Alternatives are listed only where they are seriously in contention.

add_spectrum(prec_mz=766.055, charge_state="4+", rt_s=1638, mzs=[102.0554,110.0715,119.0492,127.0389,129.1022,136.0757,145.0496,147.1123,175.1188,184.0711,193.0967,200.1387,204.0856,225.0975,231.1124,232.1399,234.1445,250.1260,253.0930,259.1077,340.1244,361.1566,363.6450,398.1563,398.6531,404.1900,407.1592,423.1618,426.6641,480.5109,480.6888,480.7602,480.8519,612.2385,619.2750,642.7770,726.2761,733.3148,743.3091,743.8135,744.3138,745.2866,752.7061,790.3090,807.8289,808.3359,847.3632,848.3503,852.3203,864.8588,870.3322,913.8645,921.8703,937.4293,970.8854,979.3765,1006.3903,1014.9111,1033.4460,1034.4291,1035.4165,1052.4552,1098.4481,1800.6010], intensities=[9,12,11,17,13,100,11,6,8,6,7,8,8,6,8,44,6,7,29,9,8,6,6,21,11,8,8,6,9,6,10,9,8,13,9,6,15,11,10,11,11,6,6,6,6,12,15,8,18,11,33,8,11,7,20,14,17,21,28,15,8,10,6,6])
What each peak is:
- y1 +R, 175.1188
- y2 +G, 232.1399
- y4 +GD, 404.1900
- y6 +SQ, 619.2750
- y7 +N, 733.3148
- y8 +N, 847.3632
- y9 +W, 1033.4460
- y11²⁺ +NH, 642.7770
- y13²⁺ +SN, 743.3091
- y14²⁺ +E, 807.8289
- y15²⁺ +N, 864.8588
- y16²⁺ +N, 921.8703
- y17²⁺ +D, 979.3765
- y18²⁺ +A, 1014.9111
- b2 +DH, 253.0930
- b3 +S, 340.1244
- b7, 612.2385
- b8 +N, 726.2761
- b8²⁺, 363.6450
- b9²⁺ +S, 407.1592
- b10 +G, 870.3322
- y17-NH3²⁺, 970.8854
- b4-H2O, 423.1618
- b9-H2O²⁺, 398.1563
- b9-NH3²⁺, 398.6531
- b10-H2O, 852.3203
- b10-H2O²⁺, 426.6641
- b20-NH3²⁺, 1006.3903
- a2, 225.0975
- immonium E, 102.0554
- immonium H, 110.0715
- immonium Y, 136.0757
- y13²⁺ M+1, 743.8135
- y13²⁺ M+2, 744.3138
- y14²⁺ M+1, 808.3359
Leading candidate: DHSTGGGNSGYADNNESNNHWNNSQGDGR [99%]
Modifications: none
Elemental formula: C119H169N45O52
Theoretical neutral mass: 3060.1963 Da
Matched intensity: 71%
Bonds covered: 20 of 28
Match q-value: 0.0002
Neutral mass: 3060.191 Da
Residues whose order the peaks leave open: D1-H2, T4-G7, S17-N18, N19-H20, S24-Q25, G26-D27

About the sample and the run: Origin (species): Drosophila melanogaster. Digestion enzyme: trypsin. Fragmentation by HCD; spectra measured on Q Exactive.